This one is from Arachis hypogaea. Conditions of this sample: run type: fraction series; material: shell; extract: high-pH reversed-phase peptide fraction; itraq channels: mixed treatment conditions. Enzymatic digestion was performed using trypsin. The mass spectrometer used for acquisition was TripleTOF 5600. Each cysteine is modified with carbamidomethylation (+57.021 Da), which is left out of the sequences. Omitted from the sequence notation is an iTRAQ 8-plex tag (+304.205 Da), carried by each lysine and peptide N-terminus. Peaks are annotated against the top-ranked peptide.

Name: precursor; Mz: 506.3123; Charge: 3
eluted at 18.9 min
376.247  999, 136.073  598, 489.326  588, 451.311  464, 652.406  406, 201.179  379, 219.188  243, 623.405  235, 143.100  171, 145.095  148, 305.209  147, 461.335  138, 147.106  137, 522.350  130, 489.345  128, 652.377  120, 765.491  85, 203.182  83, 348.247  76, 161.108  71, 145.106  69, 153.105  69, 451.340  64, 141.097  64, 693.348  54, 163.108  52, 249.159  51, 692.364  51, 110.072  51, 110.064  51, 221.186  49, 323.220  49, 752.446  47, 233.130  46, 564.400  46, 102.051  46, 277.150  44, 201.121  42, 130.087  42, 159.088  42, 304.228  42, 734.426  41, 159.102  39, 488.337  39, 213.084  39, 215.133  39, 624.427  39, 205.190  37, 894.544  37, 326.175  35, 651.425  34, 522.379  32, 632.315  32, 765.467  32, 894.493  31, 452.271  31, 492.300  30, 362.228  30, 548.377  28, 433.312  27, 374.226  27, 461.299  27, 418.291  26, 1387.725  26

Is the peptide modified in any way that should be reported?
None.

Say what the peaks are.
451.311 -> y1 +K; 522.350 -> y2 +A; 623.405 -> y3 +T; 752.446 -> y4 +E; 376.247 -> b1 +A; 489.326 -> b2 +I; 652.406 -> b3 +Y; 765.491 -> b4 +L; 734.426 -> y4-H2O; 461.335 -> a2; 136.073 -> imm. Y; 305.209 -> whole tag

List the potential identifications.
#1 AIYLETAK [99%]

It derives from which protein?
Acyl-CoA dehydrogenase IBR3 (Ahy_Scaffold6g108257, A0A444WQ05), residues 148 to 155.

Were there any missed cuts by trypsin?
Zero missed sites.

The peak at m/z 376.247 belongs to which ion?
m/z 376.247: b1, the first residue (A), charge 1+.